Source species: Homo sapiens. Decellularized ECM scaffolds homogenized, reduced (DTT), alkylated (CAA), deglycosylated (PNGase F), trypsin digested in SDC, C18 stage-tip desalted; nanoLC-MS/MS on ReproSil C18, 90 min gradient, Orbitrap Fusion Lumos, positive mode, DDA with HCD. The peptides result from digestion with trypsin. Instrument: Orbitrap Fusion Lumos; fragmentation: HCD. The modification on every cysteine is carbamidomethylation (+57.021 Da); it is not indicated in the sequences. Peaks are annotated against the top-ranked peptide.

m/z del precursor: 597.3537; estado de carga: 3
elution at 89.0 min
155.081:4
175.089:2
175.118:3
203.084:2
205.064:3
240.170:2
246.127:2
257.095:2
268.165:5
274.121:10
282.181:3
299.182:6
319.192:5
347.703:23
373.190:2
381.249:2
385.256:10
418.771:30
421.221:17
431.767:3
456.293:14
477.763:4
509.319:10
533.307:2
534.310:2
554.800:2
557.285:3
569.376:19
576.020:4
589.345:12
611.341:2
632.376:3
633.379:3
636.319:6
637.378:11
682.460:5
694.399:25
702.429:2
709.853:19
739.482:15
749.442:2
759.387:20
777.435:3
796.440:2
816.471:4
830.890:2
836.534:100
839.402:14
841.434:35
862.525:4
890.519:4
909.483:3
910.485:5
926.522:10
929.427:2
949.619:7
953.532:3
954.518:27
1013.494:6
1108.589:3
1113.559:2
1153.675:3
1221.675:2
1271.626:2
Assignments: 175.118 (y1); 385.256 (y3); 456.293 (y4); 569.376 (y5); 682.460 (y6); 739.482 (y7); 836.534 (y8); 418.771 (y8(2+)); 949.619 (y9); 1153.675 (y11); 299.182 (b3); 509.319 (b5); 637.378 (b6); 319.192 (b6(2+)); 694.399 (b7); 347.703 (b7(2+)); 841.434 (b8); 421.221 (b8(2+)); 954.518 (b9); 477.763 (b9(2+)); 1108.589 (b11); 554.800 (b11(2+)); 1221.675 (b12); 611.341 (b12(2+)); 777.435 (b8-CH4SO); 890.519 (b9-CH4SO); 926.522 (a9); 576.020 (parent-CH4SO(3+)); 155.081 (internal PG); 205.064 (internal GM(ox)); 268.165 (internal LPG); 282.181 (internal APL); 381.249 (internal LPGL)
Likeliest peptide: RAAPLQGM(ox)LPGLLAPLR - near certain, 99%
Modifications: oxidation on M8
Chemical formula: C80H140N24O20S
Monoisotopic mass: 1789.0396 Da
Precursor mass error: -0.2 ppm
Bonds covered: 12 of 16
Observed mass: 1789.039 Da
Termini: one end was not made by the enzyme
Residues the ladder does not order: R1-A3, P4-L5, P15-L16